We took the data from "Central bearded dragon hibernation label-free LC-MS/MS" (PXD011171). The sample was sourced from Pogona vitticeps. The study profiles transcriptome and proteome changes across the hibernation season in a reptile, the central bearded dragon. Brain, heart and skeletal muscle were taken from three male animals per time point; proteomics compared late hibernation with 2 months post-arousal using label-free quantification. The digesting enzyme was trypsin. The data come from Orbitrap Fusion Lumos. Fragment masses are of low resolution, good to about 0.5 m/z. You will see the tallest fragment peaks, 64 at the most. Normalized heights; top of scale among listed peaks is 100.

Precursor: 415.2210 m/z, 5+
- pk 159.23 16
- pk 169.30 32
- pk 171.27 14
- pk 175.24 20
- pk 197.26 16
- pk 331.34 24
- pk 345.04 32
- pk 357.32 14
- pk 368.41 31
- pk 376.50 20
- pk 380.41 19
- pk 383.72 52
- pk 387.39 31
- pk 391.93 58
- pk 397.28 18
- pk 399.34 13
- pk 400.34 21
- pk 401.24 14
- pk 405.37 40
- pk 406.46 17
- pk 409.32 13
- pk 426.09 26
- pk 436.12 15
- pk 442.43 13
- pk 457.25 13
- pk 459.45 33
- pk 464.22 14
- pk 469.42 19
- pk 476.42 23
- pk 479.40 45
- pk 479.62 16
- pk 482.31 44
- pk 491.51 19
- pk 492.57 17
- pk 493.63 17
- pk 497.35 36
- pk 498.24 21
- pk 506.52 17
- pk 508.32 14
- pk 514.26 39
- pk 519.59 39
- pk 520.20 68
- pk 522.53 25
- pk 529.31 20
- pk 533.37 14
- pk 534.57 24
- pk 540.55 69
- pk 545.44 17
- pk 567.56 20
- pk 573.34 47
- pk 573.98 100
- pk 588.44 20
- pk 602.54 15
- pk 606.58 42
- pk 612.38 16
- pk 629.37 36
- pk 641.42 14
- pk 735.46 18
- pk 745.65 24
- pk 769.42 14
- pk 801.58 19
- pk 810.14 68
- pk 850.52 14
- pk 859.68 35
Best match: ASPVVEERPEKDFEKGVR
Match confidence: high, 99%
PTMs: none
Molecular formula: C90H146N26O30
Monoisotopic mass: 2071.0698 Da
Error: -0.6 ppm
Protein match: Leucine-rich repeat flightless-interacting protein 1 isoform X1 (LRRFIP1, A0ABM5EKB5)
Fragment ions:
y_13+++: 540.55
y_13++: 810.14
y_14+++: 573.34
y_15+++: 606.58
y_12+++: 497.35
y_14++: 859.68
y_4: 459.45
y_6++: 368.41
y_12++: 745.65
y_3: 331.34
y_5: 588.44
y_1: 175.24
y_6: 735.46
b_2: 159.23